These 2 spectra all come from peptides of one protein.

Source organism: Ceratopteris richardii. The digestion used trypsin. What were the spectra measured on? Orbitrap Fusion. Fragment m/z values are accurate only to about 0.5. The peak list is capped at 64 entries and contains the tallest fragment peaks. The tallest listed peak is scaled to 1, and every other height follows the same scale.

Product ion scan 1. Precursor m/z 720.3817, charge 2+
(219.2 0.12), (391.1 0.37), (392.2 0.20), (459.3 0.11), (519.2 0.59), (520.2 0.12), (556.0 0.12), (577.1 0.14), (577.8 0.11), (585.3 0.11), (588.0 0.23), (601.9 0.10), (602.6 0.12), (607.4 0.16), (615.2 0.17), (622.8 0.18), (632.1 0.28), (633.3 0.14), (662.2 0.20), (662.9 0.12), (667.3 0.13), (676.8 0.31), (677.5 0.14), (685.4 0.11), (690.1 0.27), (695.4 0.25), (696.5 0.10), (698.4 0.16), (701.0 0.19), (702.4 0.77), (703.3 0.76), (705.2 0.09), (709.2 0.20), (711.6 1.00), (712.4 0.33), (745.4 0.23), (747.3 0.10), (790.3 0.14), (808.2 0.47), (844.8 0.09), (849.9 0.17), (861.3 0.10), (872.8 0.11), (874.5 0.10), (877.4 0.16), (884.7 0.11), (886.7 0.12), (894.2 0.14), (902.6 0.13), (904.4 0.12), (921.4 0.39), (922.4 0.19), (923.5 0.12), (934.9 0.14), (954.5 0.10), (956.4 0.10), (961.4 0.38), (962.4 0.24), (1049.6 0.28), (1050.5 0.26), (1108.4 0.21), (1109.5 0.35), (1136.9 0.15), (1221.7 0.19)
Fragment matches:
391.1  y3 +SER
519.2  y4 +Q
632.1  y5 +L
745.4  y6 +L
874.5  y7 +E
961.4  y8 +S
1108.4  y9 +F
1221.7  y10 +I
219.2  b2 +FA
695.4  b6
808.2  b7 +L
921.4  b8 +L
1049.6  b9 +Q
615.2  y5-NH3
790.3  b7-H2O
711.6  prec-H2O 2+
520.2  y4 isotope
633.3  y5 isotope
696.5  b6 isotope
922.4  b8 isotope
962.4  y8 isotope
Ranked matches:
1. FAIFSELLQSER (prob. 0.99)

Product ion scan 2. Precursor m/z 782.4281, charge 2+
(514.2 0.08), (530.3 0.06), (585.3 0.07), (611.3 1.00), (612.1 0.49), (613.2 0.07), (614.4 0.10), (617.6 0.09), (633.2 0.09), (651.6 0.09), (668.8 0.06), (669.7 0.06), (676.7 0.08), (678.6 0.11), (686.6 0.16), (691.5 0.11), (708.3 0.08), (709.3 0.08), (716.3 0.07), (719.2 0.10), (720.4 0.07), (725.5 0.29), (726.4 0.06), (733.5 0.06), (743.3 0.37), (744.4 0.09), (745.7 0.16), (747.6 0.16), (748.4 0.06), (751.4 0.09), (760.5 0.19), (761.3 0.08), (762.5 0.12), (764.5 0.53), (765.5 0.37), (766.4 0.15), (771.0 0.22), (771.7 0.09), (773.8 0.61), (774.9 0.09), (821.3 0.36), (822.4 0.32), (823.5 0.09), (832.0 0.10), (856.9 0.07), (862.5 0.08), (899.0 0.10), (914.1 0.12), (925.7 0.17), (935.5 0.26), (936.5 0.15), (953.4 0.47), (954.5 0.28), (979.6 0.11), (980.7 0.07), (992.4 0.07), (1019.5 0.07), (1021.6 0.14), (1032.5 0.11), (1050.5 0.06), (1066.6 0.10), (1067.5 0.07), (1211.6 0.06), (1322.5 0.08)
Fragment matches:
514.2  y4
611.3  y5 +P
821.3  y7 +PL
1066.6  y10 +SGT
585.3  b6
743.3  b8 +GT
953.4  b10 +PL
1050.5  b11 +P
935.5  b10-H2O
1032.5  b11-H2O
773.8  prec-H2O 2+
612.1  y5 isotope
744.4  b8 isotope
936.5  b10-H2O isotope
954.5  b10 isotope
1067.5  y10 isotope
Ranked matches:
1. IVDVASGTPLPPNQR (prob. 0.99)

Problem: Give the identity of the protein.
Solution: 4-coumarate--CoA ligase (KP509_25G005600, A0A8T2RMJ8).

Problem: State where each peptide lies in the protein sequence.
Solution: FAIFSELLQSER (197-208), IVDVASGTPLPPNQR (405-419).

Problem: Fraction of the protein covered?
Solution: 27 of 574 amino acid residues (5%).